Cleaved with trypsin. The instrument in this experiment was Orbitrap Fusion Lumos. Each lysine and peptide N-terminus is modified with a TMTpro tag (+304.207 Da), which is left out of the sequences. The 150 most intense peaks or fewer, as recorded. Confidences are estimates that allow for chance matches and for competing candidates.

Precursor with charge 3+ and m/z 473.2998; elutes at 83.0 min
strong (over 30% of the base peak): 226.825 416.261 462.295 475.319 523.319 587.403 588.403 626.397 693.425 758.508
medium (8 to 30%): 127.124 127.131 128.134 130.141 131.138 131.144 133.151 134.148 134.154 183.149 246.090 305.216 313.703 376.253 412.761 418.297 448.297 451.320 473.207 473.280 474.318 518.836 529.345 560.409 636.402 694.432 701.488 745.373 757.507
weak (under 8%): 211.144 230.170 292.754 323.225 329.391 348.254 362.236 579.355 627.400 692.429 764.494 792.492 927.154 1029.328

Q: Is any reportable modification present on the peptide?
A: No.

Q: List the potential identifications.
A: AFLGVPIIQR
Probability: 99%

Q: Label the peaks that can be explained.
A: 127.124 (tag reporter) | 127.131 (tag reporter) | 128.134 (tag reporter) | 130.141 (tag reporter) | 131.138 (tag reporter) | 131.144 (tag reporter) | 133.151 (tag reporter) | 134.148 (tag reporter) | 134.154 (tag reporter) | 305.216 (tag ion) | 313.703 (y5 2+) | 348.254 (a1) | 376.253 (b1) | 416.261 (y3) | 523.319 (b2) | 529.345 (y4) | 626.397 (y5) | 627.400 (y5 13C) | 636.402 (b3) | 693.425 (b4) | 694.432 (b4 13C) | 764.494 (a5) | 792.492 (b5)

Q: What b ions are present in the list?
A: b1, b2, b3, b4 and b5.

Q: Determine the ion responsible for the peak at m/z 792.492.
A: Identity of m/z 792.492: b5 - the first 5 residues (AFLGV), charge 1+.

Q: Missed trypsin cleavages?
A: No, none.